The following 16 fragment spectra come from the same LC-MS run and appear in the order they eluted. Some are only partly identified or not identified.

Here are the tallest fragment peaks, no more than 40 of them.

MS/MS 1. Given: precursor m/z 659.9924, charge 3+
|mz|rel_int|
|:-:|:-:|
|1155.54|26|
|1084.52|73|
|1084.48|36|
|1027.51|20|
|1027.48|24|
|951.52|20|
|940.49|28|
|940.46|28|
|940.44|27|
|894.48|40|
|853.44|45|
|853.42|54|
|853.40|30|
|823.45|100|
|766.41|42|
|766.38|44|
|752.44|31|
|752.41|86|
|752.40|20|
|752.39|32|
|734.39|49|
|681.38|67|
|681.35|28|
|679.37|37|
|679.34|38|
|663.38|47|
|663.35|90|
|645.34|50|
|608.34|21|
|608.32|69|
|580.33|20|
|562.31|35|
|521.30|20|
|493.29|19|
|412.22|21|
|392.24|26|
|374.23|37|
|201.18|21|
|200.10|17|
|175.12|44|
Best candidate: (itraq8)-STSTAAAGSSSSASFAQR
Confidence: high
Mods: an iTRAQ 8-plex tag on the N-terminus
Chemical formula: C73[13C]7H132N25[15N]O32
Precursor neutral mass: 1976.955 Da
Assigned peaks:
y1: 175.12
y5: 608.32
y6: 679.34
y7: 766.38
y8: 853.42
y9: 940.46
y10: 1027.48
y11: 1084.52
y12: 1155.54
b1: 392.24
b2: 493.29
b3: 580.33
b4: 681.38
b5: 752.41
b6: 823.45
b7: 894.48
b8: 951.52
b3-H2O: 562.31
b4-H2O: 663.35
b5-H2O: 734.39

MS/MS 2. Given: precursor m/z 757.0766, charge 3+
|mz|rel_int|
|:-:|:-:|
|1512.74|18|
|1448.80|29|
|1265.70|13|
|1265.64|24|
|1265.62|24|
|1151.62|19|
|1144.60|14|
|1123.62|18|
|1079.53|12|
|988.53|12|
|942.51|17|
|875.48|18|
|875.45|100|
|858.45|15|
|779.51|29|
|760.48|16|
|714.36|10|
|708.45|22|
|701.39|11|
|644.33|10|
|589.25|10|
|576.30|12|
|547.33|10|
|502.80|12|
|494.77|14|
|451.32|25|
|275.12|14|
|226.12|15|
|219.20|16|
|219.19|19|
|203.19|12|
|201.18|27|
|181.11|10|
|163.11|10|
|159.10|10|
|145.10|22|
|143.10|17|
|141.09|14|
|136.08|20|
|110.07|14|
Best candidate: (itraq8)-N(deam)RSPDIYNPQAGSLK(itraq8)
Confidence: fairly high
Mods: an iTRAQ 8-plex tag on the N-terminus, deamidation on N1 and an iTRAQ 8-plex tag on K15
Chemical formula: C85[13C]14H161N27[15N]2O31
Precursor neutral mass: 2268.208 Da
Assigned peaks:
y1: 451.32
y4: 708.45
y7 2+: 502.80
b5: 875.45
b6: 988.53
b6 2+: 494.77
b7 2+: 576.30
b8: 1265.64
Imm-Y: 136.08

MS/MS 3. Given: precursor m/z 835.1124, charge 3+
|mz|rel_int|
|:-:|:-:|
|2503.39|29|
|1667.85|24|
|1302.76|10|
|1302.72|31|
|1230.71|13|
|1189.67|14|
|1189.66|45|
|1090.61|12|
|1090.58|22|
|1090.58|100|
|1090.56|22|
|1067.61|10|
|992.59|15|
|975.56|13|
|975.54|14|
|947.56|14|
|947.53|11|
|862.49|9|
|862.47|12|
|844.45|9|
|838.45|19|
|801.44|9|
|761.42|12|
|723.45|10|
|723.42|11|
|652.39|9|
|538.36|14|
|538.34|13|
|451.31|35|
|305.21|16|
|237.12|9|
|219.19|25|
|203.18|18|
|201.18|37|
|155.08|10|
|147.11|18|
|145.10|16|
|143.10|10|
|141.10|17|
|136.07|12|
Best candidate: (itraq8)-RN(deam)GQTLN(deam)VLVTYDANSK(itraq8)
Confidence: medium
Other contenders: (itraq8)-R(cit)NGQTLN(deam)VLVTYDANSK(itraq8) - very low; (itraq8)-RNGQ(deam)TLN(deam)VLVTYDANSK(itraq8) - very low
Too few site-determining ions to place the modification firmly.
Precursor neutral mass: 2502.315 Da
Assigned peaks under the best match:
y1: 451.31
y2: 538.34
y3: 652.39
y5: 838.45
b4: 761.42
b5: 862.47
b6: 975.56
b7: 1090.58
b8: 1189.66
b9: 1302.72
b5-H2O: 844.45
Imm-Y: 136.07
intact tag: 305.21

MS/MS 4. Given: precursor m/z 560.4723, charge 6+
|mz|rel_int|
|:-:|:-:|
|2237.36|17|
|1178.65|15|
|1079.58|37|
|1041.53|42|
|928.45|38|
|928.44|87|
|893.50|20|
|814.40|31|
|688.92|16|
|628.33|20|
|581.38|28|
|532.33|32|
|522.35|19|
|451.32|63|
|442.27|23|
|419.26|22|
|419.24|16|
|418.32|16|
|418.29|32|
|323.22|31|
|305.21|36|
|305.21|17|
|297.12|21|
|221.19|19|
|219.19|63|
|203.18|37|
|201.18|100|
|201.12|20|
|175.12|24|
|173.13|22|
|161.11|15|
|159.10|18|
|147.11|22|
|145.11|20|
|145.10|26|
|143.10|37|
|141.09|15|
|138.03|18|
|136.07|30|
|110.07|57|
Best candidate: (itraq8)-HADADNILVIQQGQATVTVAN(deam)GNN(deam)RK(itraq8)
Confidence: low
Other contenders: (itraq8)-HADADNILVIQQGQATVTVAN(deam)GN(deam)NRK(itraq8) - very low
Too few site-determining ions to place the modification firmly.
Precursor neutral mass: 3356.790 Da
Assigned peaks under the best match:
y1: 451.32
y5: 893.50
y7: 1079.58
y8: 1178.65
b1: 442.27
b3: 628.33
b5: 814.40
b6: 928.45
b7: 1041.53
Imm-H: 110.07

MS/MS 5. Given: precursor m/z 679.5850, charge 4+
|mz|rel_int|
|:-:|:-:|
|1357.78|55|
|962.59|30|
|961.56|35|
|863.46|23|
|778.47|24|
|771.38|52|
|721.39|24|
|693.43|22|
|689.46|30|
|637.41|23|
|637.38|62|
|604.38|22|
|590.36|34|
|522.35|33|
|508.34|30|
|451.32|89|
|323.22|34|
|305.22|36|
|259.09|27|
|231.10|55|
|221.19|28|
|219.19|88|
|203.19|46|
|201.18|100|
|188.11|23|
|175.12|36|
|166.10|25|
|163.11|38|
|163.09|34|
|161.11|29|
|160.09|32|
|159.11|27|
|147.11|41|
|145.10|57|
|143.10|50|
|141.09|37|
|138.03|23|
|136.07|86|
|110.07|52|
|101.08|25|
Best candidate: (itraq8)-TSYDYSSSGPAVNMAGSVN(deam)AK(itraq8)
Confidence: low
Other contenders: (itraq8)-TSYDYSSSGPAVNMAGSVNAK(itraq8) isolated at M+1 - very low
The extra dalton could be deamidation or an isotope peak.
Precursor neutral mass: 2714.311 Da
Assigned peaks under the best match:
y1: 451.32
y2: 522.35
y3: 637.38
b4: 771.38
Imm-Y: 136.07

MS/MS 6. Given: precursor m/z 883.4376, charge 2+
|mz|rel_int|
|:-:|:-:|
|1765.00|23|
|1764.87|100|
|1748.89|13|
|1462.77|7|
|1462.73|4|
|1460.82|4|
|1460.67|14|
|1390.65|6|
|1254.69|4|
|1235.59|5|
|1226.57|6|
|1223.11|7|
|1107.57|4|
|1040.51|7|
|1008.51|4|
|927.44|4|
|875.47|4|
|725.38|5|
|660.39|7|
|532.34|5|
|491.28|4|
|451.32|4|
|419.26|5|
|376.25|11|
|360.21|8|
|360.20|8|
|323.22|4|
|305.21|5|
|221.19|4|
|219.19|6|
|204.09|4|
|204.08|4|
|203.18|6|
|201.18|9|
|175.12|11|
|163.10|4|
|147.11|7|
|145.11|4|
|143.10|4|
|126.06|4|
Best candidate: (itraq8)-AYADITFQSSSDR isolated at M+1
Confidence: medium
Precursor neutral mass: 1764.861 Da (M+1 peak)
Assigned peaks:
y1: 175.12
y9: 1040.51
y11: 1226.57
b1: 376.25
b4: 725.38
prec: 1764.87

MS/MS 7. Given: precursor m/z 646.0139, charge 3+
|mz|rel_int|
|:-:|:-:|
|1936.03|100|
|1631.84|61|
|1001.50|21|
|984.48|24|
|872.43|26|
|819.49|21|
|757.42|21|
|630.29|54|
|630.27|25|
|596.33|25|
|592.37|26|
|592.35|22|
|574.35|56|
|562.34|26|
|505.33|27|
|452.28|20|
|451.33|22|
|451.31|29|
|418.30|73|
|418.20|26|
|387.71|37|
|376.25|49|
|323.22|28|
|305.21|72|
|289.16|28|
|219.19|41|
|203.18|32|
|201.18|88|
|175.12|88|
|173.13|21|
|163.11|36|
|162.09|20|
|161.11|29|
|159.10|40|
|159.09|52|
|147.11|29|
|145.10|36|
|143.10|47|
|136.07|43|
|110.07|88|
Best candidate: (itraq8)-LSSINVEN(deam)VETNRR
Confidence: medium
Other contenders: (itraq8)-LSSINVENVETNRR isolated at M+1 - very low
The extra dalton could be deamidation or an isotope peak.
Precursor neutral mass: 1935.020 Da
Assigned peaks under the best match:
y1: 175.12
y6 2+: 387.71
b1: 418.30
b2: 505.33
b3: 592.37
b5: 819.49
y7-NH3: 872.43
b3-H2O: 574.35
prec: 1936.03

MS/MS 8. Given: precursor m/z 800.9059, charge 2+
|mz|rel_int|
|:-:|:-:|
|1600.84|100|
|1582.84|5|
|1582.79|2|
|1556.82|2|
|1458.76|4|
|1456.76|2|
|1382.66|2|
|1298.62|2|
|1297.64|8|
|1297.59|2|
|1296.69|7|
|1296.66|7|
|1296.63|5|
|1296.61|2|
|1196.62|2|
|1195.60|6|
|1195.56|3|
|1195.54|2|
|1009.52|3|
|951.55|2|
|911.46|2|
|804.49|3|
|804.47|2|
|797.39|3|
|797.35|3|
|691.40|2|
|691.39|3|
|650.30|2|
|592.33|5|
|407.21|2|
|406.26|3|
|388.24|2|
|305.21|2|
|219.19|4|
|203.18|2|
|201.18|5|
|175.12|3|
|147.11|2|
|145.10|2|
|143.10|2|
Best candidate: (itraq8)-TGEVIFGGETMR
Confidence: fairly high
Mods: an iTRAQ 8-plex tag on the N-terminus
Chemical formula: C62[13C]7H113N18[15N]O22S
Precursor neutral mass: 1599.797 Da
Assigned peaks:
y1: 175.12
y3: 407.21
y6: 650.30
y7: 797.35
y9: 1009.52
y11: 1195.56
b1: 406.26
b3: 592.33
b4: 691.39
b5: 804.47
b6: 951.55
intact tag: 305.21

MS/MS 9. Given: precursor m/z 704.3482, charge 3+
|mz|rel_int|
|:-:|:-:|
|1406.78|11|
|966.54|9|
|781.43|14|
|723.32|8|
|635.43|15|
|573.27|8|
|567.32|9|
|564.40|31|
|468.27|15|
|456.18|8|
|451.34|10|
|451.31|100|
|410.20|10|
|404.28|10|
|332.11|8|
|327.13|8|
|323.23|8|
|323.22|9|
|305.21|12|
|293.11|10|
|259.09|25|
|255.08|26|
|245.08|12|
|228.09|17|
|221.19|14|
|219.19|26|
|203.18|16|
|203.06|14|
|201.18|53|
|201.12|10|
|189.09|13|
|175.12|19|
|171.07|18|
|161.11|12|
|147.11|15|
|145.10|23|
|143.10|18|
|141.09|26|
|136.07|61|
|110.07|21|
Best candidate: STGISLYYEMSDEALK(itraq8)
Confidence: fairly high
Mods: an iTRAQ 8-plex tag on K16
Chemical formula: C86[13C]7H147N20[15N]O32S
Precursor neutral mass: 2110.023 Da
Assigned peaks:
y1: 451.31
y2: 564.40
y3: 635.43
y6: 966.54
b2: 189.09
b2-H2O: 171.07
b3-H2O: 228.09
int(SDE): 332.11
Imm-Y: 136.07
intact tag: 305.21

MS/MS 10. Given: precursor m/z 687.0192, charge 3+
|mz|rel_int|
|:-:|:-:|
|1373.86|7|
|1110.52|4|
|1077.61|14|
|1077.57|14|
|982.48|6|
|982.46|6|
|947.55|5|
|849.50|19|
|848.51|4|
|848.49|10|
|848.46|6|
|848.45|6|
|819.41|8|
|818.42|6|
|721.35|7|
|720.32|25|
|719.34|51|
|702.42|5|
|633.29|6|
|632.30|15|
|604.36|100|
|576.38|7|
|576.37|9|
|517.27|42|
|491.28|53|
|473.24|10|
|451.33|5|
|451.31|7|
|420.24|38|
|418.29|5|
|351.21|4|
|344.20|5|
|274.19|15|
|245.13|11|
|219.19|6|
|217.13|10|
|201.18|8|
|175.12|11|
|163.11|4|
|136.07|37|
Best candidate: (itraq8)-DAIPFVEYVSN(deam)GGEVR isolated at M+2
Confidence: fairly high
Mods: an iTRAQ 8-plex tag on the N-terminus and deamidation on N11
Chemical formula: C85[13C]7H141N22[15N]O30
Precursor neutral mass: 2058.036 Da (M+2 peak)
Assigned peaks:
y1: 175.12
y2: 274.19
y5: 517.27
y6: 632.30
y7: 719.34
y10: 1110.52
y15 2+: 819.41
b1: 420.24
b2: 491.28
b3: 604.36
b5: 848.49
b6: 947.55
a3: 576.37
int(PF): 245.13
Imm-Y: 136.07
b5 isotope: 849.50

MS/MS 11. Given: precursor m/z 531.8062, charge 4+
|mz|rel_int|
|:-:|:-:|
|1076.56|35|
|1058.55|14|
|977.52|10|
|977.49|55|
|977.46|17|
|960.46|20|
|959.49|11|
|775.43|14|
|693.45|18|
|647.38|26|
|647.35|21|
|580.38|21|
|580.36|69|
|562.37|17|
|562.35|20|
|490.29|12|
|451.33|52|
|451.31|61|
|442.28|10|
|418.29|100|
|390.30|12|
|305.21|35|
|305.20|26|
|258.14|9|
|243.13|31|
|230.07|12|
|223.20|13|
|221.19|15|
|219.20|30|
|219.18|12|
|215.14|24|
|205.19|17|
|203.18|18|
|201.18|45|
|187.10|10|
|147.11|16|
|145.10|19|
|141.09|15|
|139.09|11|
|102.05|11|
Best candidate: (itraq8)-LNN(deam)QSDVLELLEK(itraq8)
Confidence: low
Other contenders: (itraq8)-LN(deam)NQSDVLELLEK(itraq8) - very low
Too few site-determining ions to place the modification firmly.
Precursor neutral mass: 2123.196 Da
Assigned peaks under the best match:
y1: 451.33
y2: 580.36
y3: 693.45
b1: 418.29
b3: 647.38
b4: 775.43
b6: 977.49
b7: 1076.56
y2-H2O: 562.35
b6-H2O: 959.49
b6-NH3: 960.46
b7-H2O: 1058.55
a1: 390.30

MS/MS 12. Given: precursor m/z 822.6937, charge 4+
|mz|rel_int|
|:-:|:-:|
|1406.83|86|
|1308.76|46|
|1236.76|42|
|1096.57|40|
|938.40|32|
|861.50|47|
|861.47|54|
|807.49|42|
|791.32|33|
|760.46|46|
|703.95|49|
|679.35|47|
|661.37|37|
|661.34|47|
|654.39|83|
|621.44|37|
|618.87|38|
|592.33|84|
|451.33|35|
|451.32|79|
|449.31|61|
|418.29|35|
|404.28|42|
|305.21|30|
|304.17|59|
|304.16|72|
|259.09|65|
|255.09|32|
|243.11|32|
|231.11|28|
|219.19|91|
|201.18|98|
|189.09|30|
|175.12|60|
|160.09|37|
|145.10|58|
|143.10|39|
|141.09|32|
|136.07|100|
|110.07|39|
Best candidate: (itraq8)-K(itraq8)QELEAVISSADDDTLGVDAGLK(itraq8) isolated at M+1
Confidence: medium
Precursor neutral mass: 3286.746 Da (M+1 peak)
Assigned peaks:
y1: 451.32
y5: 807.49
b5: 1236.76
b5 2+: 618.87
b6 2+: 654.39
b7: 1406.83
b8 2+: 760.46

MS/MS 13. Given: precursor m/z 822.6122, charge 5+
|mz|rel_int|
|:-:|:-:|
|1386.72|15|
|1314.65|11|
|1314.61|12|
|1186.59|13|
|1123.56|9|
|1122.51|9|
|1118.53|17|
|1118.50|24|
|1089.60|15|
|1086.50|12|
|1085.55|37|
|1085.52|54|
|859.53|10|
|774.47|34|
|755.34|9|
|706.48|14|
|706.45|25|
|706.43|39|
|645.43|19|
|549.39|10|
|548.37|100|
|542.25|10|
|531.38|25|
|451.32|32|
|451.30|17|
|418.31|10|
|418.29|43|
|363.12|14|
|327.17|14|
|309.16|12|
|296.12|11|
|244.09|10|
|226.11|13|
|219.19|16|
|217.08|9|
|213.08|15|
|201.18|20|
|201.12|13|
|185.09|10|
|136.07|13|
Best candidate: (itraq8)-LINEPDGEENLPSELASAVPQTITVTPEENEAIQR isolated at M+1
Confidence: very low
Other contenders: (itraq8)-LINEPDGEEN(deam)LPSELASAVPQTITVTPEENEAIQR - very low
The extra dalton could be deamidation or an isotope peak.
Precursor neutral mass: 4108.025 Da (M+1 peak)
Assigned peaks under the best match:
y9: 1085.52
y10: 1186.59
b1: 418.29
b2: 531.38
b3: 645.43
b4: 774.47
int(PQT-H2O): 309.16
int(PQT): 327.17

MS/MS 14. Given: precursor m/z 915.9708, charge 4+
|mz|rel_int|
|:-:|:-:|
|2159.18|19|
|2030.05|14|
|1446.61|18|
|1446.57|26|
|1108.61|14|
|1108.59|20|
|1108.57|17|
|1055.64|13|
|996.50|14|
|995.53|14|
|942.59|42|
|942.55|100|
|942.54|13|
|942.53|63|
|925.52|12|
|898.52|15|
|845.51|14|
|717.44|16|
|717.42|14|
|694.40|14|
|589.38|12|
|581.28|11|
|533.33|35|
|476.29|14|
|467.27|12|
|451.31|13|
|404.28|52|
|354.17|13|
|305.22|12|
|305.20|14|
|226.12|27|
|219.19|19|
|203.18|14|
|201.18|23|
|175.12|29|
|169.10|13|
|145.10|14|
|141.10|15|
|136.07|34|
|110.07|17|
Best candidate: (itraq8)-VEFSNNLQILDLSHN(deam)QIYGNIPQQLTTVR isolated at M+1
Confidence: very low
Other contenders: (itraq8)-VEFSNNLQILDLSHN(deam)QIYGN(deam)IPQQLTTVR - very low; (itraq8)-VEFSNNLQILDLSHNQ(deam)IYGN(deam)IPQQLTTVR - very low; (itraq8)-VEFSNNLQ(deam)ILDLSHNQIYGN(deam)IPQQLTTVR - very low
Precursor neutral mass: 3659.854 Da (M+1 peak)
Assigned peaks under the best match:
y1: 175.12
y4: 476.29
y6: 717.42
y8: 942.54
y9: 1055.64
b1: 404.28
b2: 533.33
b6: 995.53
b7: 1108.59
b15: 2030.05
y8-NH3: 925.52
Imm-Y: 136.07

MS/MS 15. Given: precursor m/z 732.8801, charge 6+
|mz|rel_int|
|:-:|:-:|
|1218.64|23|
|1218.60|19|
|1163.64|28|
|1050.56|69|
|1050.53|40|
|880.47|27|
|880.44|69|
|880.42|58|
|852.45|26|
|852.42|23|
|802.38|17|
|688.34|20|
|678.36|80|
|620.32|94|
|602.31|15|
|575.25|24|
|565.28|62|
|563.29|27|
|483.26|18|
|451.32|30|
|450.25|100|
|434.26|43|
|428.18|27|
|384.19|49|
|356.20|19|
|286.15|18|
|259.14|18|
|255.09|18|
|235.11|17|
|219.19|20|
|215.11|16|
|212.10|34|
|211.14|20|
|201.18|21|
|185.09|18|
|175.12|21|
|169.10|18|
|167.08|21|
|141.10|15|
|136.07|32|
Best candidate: (itraq8)-EEGPYIGLVIPNSFELNPLLQNPAYTPSENIIDFAGR
Confidence: fairly high
Mods: an iTRAQ 8-plex tag on the N-terminus
Chemical formula: C194[13C]7H307N48[15N]O61
Precursor neutral mass: 4391.237 Da
Assigned peaks:
y1: 175.12
y4: 450.25
y5: 565.28
y6: 678.36
y11: 1218.60
b1: 434.26
b2: 563.29
b3: 620.32
b5: 880.44
b7: 1050.53
b8: 1163.64
y2-NH3: 215.11
y3-NH3: 286.15
b3-H2O: 602.31
int(PS-H2O): 167.08
int(PS): 185.09
int(IP): 211.14
int(LQN): 356.20
int(PSEN): 428.18
Imm-Y: 136.07

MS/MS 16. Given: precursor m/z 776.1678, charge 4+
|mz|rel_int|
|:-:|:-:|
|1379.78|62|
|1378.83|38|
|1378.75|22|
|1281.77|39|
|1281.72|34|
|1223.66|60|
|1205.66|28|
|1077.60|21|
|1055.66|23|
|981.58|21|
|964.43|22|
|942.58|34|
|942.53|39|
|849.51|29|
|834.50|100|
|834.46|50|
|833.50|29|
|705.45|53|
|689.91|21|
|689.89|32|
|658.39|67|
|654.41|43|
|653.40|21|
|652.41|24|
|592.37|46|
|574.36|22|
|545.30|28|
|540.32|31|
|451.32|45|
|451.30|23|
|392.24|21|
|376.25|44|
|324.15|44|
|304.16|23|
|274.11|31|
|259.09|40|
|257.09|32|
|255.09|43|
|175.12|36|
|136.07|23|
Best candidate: (itraq8)-SLSLEFNQLSGELPPELGNLLQLER isolated at M+1
Confidence: fairly high
Mods: an iTRAQ 8-plex tag on the N-terminus
Chemical formula: C131[13C]7H226N35[15N]O44
Precursor neutral mass: 3100.642 Da (M+1 peak)
Assigned peaks:
y1: 175.12
y2: 304.16
y4: 545.30
y5: 658.39
y8: 942.53
y11: 1281.72
y12: 1378.75
y12 2+: 689.89
b1: 392.24
b3: 592.37
b4: 705.45
b5: 834.50
b8: 1223.66
b3-H2O: 574.36
b7-H2O: 1077.60
b8-H2O: 1205.66
int(PPE): 324.15

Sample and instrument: Origin (species): Arachis hypogaea. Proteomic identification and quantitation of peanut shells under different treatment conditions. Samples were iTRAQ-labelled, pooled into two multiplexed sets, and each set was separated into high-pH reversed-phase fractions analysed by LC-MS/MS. The sample: run type: fraction series; material: shell; extract: high-pH reversed-phase peptide fraction; itraq channels: mixed treatment conditions. Cleaved with trypsin. Instrument: TripleTOF 5600.